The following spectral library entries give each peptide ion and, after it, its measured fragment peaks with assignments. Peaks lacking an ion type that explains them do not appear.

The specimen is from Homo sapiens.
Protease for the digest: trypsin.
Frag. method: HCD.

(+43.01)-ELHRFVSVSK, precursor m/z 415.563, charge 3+
- Ion at 86.097, int. 1.000 "imm(L/I)"
- Ion at 102.055, int. 0.542 "imm(E)"
- Ion at 110.071, int. 0.270 "imm(H)"
- Ion at 120.081, int. 0.330 "imm(F)"
- Ion at 129.102, int. 0.881 "y1-H2O"
- Ion at 130.087, int. 0.526 "y1-NH3"
- Ion at 145.061, int. 0.472 "a1"
- Ion at 147.113, int. 0.500 "y1"
- Ion at 173.056, int. 0.539 "b1"
- Ion at 187.108, int. 0.134 "internal VS"
- Ion at 216.135, int. 0.168 "y2-H2O"
- Ion at 234.145, int. 0.495 "y2"
- Ion at 320.520, int. 0.146 "y8(3+)"
- Ion at 358.217, int. 0.073 "y9(3+)"
- Ion at 409.888, int. 0.071 "parent-NH3(3+)"
- Ion at 411.744, int. 0.154 "y7(2+)"
- Ion at 420.246, int. 0.296 "y4"
- Ion at 456.740, int. 0.152 "b7(2+)"
- Ion at 480.275, int. 0.582 "y8(2+)"
- Ion at 536.818, int. 0.372 "y9(2+)"
- Ion at 537.320, int. 0.381 "y9(2+) 13C"
Est. probability: 99%

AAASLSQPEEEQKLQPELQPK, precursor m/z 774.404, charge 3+
- Ion at 115.087, int. 0.204 "a2"
- Ion at 129.102, int. 0.134 "y1-H2O"
- Ion at 143.082, int. 0.326 "b2"
- Ion at 147.113, int. 0.091 "y1"
- Ion at 173.129, int. 0.084 "internal SL-CO"
- Ion at 201.123, int. 0.127 "internal SL"
- Ion at 214.119, int. 0.161 "b3"
- Ion at 216.098, int. 0.069 "internal SQ"
- Ion at 244.165, int. 0.221 "y2"
- Ion at 283.140, int. 0.145 "b4-H2O"
- Ion at 301.151, int. 0.155 "b4"
- Ion at 396.226, int. 0.157 "b5-H2O"
- Ion at 414.236, int. 0.073 "b5"
- Ion at 711.404, int. 0.230 "y6"
- Ion at 846.944, int. 1.000 "y14(2+)"
- Ion at 902.467, int. 0.100 "y15-NH3(2+)"
- Ion at 902.963, int. 0.123 "y15-NH3(2+) 13C"
- Ion at 910.970, int. 0.124 "y15(2+)"
- Ion at 952.549, int. 0.073 "y8"
- Ion at 954.490, int. 0.539 "y16(2+)"
- Ion at 1011.030, int. 0.213 "y17(2+)"
- Ion at 1054.544, int. 0.117 "y18(2+)"
- Ion at 1055.050, int. 0.273 "y18(2+) 13C"
- Ion at 1090.064, int. 0.160 "y19(2+)"
Est. probability: 99%